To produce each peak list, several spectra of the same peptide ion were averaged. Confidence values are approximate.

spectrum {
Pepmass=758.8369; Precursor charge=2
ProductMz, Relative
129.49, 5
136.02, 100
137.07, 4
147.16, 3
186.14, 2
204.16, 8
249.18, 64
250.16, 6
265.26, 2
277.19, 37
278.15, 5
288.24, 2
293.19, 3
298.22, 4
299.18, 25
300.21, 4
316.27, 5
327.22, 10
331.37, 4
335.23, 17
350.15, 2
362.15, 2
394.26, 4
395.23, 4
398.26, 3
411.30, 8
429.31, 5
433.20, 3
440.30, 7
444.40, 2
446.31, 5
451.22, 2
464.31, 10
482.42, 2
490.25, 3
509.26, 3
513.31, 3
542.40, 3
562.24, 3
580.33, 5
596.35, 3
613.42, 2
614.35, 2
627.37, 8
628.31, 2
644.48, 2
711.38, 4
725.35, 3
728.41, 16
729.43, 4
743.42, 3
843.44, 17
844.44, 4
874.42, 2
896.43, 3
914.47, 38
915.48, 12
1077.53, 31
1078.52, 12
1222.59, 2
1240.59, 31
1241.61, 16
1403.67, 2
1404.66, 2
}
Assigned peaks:
147.16 → y1 +K
204.16 → y2 +G
335.23 → y3 +M
464.31 → y4 +E
627.37 → y5 +Y
728.41 → y6 +T
843.44 → y7 +D
914.47 → y8 +A
1077.53 → y9 +Y
1240.59 → y10 +Y
1403.67 → y11 +Y
277.19 → b2 +LY
440.30 → b3 +Y
186.14 → y2-H2O
446.31 → y4-H2O
711.38 → y6-NH3
896.43 → y8-H2O
1222.59 → y10-H2O
249.18 → a2
136.02 → imm(Y)
628.31 → y5 iso1
729.43 → y6 iso1
844.44 → y7 iso1
915.48 → y8 iso1
1078.52 → y9 iso1
1241.61 → y10 iso1
1404.66 → y11 iso1
Top hit: LYYYADTYEMGK (99%)
Molecular formula: C71H97N13O22S

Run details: The sample was sourced from Zea mays. Peptide fragmentation: HCD. Fragments were measured at unit resolution, so match them within 0.5 m/z.